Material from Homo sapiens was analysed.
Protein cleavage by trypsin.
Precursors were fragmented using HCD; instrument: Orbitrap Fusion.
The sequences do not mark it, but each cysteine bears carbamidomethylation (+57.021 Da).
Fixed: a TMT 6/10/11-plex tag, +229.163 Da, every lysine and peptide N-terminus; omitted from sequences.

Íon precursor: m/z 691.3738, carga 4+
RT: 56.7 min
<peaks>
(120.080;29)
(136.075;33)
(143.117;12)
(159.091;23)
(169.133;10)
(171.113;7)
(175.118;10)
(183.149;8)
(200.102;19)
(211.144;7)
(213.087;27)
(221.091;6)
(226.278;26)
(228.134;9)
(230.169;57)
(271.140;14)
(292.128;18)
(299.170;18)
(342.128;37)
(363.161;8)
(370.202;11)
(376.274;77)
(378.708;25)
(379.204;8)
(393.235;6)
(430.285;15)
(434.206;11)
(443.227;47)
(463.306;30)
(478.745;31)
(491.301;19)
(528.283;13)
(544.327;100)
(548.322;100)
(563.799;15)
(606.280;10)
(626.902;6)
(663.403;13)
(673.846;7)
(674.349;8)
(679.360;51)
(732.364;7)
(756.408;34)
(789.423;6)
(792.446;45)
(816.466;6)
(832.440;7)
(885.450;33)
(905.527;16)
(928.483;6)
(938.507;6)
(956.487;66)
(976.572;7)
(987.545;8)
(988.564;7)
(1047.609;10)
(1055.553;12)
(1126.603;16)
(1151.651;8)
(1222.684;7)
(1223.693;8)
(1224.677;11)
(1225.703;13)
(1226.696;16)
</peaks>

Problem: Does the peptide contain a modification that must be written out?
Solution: No modification to report.

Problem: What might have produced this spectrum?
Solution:
#1 SINPDEAVAYGAAVQAAILMGDK	near certain

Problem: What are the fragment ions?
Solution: {"y1+": 376.27, "y2+": 491.30, "y3+": 548.32, "y4+": 679.36, "y5+": 792.45, "y6+": 905.53, "y7+": 976.57, "y8+": 1047.61, "b2+": 430.29, "b3+": 544.33, "b5+": 756.41, "b6+": 885.45, "b7+": 956.49, "b8+": 1055.55, "int AV-CO": 143.12, "int AV": 171.11, "int QA": 200.10, "int PD": 213.09, "int YG": 221.09, "int IN": 228.13, "int QAA": 271.14, "int AYG": 292.13, "int AVQ": 299.17, "int PDE": 342.13, "imm Y": 136.08, "whole tag": 230.17}

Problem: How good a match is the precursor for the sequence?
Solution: Theory gives m/z 691.3754; the error is then -2.4 ppm.

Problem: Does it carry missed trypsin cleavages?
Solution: No missed cleavages.

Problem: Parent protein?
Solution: Heat shock 70 kDa protein 1-like (HSPA1L, P34931), residues 364 to 386 (shared; other genes: 1).

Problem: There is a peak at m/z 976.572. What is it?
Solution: That's y7+ at m/z 976.572, in other words the last 7 residues (AILMGDK), charge 1+.